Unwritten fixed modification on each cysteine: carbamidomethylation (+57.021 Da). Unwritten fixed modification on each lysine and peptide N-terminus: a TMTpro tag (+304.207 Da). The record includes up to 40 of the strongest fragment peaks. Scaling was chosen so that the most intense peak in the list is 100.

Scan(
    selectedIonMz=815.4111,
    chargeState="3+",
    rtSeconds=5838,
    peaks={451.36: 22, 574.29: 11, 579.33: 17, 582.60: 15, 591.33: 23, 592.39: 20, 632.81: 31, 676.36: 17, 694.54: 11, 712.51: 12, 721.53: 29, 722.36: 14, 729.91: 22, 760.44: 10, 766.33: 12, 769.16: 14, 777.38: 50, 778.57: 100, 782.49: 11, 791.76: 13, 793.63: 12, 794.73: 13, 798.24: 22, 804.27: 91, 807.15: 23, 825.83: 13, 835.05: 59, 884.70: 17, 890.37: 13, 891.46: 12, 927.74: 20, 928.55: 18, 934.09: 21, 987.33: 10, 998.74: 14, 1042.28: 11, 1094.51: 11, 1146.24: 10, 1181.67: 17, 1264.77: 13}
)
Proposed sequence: MLNSNTESPYLIWNNSTR 90%
Modifications: only the fixed ones
Formula: C100[13C]7H167N27[15N]2O34S
Theoretical neutral mass: 2443.2126 Da
Bonds covered: 6 of 17
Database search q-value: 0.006
Protein match: DnaJ homolog subfamily C member 13 (DNAJC13, O75165)
Residues: 1632-1649
Species: Homo sapiens
Precursor neutral mass: 2443.211 Da
Identified fragments: 591.33: y5+; 777.38: y6+; 890.37: y7+; 632.81: y10++; 1094.51: b7+; 1181.67: b8+; 721.53: b10++; 927.74: b13++; 574.29: y5-NH3+; 760.44: y6-NH3+; 712.51: b10-H2O++; 769.16: b11-H2O++

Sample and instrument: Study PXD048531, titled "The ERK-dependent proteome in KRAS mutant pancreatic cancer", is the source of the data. Derived from Homo sapiens. Sample conditions: material: cultured cells; health: pancreatic ductal adenocarcinoma (KRAS mutant); extract: total peptides (global proteome); multiplexed conditions: SCH772984 1 uM vs vehicle (DMSO), 1 h and 24 h; fraction: 15. For digestion, trypsin was used. Instrument and fragmentation method: Orbitrap Fusion Lumos, CID. Fragment tolerance: 0.5 m/z.